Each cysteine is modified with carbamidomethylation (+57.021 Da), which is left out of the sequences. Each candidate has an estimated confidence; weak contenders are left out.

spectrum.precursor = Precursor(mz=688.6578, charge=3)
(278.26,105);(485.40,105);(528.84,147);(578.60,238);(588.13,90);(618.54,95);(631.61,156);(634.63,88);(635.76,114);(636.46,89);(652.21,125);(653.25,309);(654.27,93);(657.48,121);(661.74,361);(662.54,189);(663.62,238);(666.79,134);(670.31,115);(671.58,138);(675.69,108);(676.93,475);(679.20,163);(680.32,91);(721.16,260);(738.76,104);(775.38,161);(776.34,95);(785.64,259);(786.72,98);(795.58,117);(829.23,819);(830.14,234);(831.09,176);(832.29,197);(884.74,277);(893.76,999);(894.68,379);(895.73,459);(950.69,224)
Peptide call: YNESEDGLVSHVDGSVISR at M+1
Chance of being right: 35%
Close rivals: YN[+0.9840]ESEDGLVSHVDGSVISR - 30%; none of these - 35%
A deamidated peptide is hard to tell from a heavier isotope of the unmodified one.
Neutral mass: 2062.952 Da (M+1 peak)
Assigned peaks (first sequence):
b2	278.26
y9^2+	485.40
y10^2+	528.84
y11^2+	578.60
y6	618.54
y13^2+	663.62
y14^2+ or b6-NH3	721.16
y15^2+	785.64
b15^2+	795.58
y16^2+	829.23
y8	832.29
y17^2+	893.76
y18^2+	950.69

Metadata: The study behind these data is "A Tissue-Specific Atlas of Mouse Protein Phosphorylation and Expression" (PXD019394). The material is from Mus musculus. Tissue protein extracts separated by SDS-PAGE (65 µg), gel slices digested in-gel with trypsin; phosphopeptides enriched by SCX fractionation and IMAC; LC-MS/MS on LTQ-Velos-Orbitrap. Recorded for this sample: run type: fraction series; material: brain; extract: whole proteome, in-gel tryptic digest; fraction: 6. Protease: trypsin. For these spectra the fragmentation method was CID. Fragment masses are of low resolution, good to about 0.5 m/z.